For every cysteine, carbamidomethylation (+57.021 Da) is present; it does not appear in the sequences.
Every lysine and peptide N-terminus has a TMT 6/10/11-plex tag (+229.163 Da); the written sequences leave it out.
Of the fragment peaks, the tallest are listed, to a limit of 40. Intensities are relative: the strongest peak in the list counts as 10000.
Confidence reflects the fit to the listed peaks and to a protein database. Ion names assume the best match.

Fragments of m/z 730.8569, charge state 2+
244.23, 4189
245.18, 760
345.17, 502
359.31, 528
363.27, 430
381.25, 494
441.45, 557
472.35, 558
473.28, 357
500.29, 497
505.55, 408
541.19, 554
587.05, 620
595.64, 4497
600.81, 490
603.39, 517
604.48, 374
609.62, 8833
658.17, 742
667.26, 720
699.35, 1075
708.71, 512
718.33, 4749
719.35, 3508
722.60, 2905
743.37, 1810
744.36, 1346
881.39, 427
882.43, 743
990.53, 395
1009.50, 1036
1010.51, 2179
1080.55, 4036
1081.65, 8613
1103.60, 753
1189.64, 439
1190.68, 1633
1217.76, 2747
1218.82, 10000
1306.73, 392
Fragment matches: [(244.23, "y2"), (359.31, "b1"), (363.27, "y3-H2O"), (381.25, "y3"), (472.35, "b2"), (603.39, "b3"), (609.62, "b8²⁺"), (718.33, "b4"), (722.60, "prec-NH3²⁺"), (743.37, "y6"), (881.39, "b5"), (1009.50, "b6"), (1080.55, "b7"), (1189.64, "a8"), (1217.76, "b8")]
Ranked matches:
1) ELMDYQAHPQ [0.99]
Formula: C61[13C]4H98N15[15N]O20S; Error: +1.6 ppm; Intensity explained: 44%; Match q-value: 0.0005; Protein: Ubiquitin-conjugating enzyme e2 d e (PAPYR_8936, A0ABQ8UF62); Protein's organism: Paratrimastix pyriformis; Observed mass: 1459.699 Da; Termini: one end was not made by the enzyme; Stretches of unproven order: P9-Q10

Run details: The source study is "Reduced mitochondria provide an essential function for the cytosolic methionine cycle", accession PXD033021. organism=Paratrimastix pyriformis. Proteolytic enzyme: trypsin. Data were collected with CID fragmentation on Orbitrap Fusion. Fragment m/z values are accurate only to about 0.5.